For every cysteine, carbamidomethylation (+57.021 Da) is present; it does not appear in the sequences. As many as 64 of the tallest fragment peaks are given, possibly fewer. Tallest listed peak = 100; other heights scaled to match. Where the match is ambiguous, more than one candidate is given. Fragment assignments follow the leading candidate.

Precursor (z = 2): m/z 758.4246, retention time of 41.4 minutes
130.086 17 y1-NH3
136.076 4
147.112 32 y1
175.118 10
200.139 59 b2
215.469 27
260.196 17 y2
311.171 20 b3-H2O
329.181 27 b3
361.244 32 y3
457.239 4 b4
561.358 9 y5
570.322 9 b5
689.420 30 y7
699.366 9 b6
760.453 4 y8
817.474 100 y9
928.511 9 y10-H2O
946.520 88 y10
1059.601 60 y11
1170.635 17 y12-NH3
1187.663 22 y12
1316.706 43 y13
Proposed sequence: AKEQLEGAGATVTLK
Probability correct: 99%
Lower-ranked matches: none found
Calculated monoisotopic mass: 1514.8304 Da
Precursor mass error: +2.8 ppm
Explained intensity: 94%
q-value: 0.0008
Measured neutral mass: 1514.835 Da
Order taken from the database: A1-K2, G9-A10, T11-V12

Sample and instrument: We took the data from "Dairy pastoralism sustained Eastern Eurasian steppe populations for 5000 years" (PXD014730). Experimental condition: organism: Homo sapiens (ancient); material: dental calculus; extract: demineralized, SP3 protein extraction. Proteins were proteolysed with trypsin. The instrument was Q Exactive.